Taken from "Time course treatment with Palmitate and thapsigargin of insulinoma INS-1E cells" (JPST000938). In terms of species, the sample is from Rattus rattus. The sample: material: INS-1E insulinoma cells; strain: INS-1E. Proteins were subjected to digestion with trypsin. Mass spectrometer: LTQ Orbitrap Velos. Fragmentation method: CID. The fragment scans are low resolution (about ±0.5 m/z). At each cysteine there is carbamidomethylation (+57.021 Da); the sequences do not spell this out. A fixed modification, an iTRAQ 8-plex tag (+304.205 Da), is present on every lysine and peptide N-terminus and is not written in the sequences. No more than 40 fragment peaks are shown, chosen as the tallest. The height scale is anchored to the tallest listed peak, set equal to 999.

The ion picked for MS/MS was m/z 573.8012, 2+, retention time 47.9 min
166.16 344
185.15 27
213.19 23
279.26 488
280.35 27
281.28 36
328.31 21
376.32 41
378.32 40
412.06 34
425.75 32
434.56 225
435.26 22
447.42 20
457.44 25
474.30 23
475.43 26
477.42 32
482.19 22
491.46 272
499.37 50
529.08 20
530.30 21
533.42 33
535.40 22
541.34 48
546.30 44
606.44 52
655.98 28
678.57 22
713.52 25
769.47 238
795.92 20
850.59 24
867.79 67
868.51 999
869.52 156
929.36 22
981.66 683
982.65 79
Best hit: EGDYVLF
Estimated probability: 0.99
Also possible: nothing close
Theoretical neutral mass: 1145.5911 Da
Mass error: -2.9 ppm
Explained intensity: 83%
Precursor neutral mass: 1145.588 Da
Termini: one end was not made by the enzyme
Order not shown by the fragments: none
Interpreted peaks:
mz,ion
868.51,b5
981.66,b6
279.26,y2
166.16,y1
491.46,b2
769.47,b4
434.56,b1
869.52,b5 isotope
982.65,b6 isotope
606.44,b3
541.34,y4
378.32,y3
713.52,y6
850.59,b5-H2O
474.30,b2-NH3